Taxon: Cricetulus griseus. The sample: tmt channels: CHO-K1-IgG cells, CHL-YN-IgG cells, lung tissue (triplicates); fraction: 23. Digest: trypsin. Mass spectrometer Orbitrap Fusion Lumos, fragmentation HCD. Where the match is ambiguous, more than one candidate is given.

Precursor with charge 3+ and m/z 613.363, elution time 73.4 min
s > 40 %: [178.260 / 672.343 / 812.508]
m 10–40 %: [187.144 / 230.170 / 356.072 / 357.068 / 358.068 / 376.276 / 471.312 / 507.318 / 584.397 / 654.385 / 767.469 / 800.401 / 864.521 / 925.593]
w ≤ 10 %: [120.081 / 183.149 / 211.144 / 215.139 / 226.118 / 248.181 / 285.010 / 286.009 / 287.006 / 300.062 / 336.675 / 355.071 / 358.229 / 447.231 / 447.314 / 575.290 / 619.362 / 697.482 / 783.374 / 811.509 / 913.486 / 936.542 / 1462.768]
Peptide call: [TMT6plex]-QLLLDILQPQQSGR
Match confidence: 99%
Modifications: a TMT 6/10/11-plex tag on the N-terminus; Bond coverage: 10 of 13
Peaks accounted for: 230.170 tag ion, 336.675 y6(2+), 358.229 b1, 447.231 y4, 471.312 b2, 575.290 y5, 584.397 b3, 672.343 y6, 697.482 b4, 783.374 y7-NH3, 800.401 y7, 812.508 b5, 913.486 y8, 925.593 b6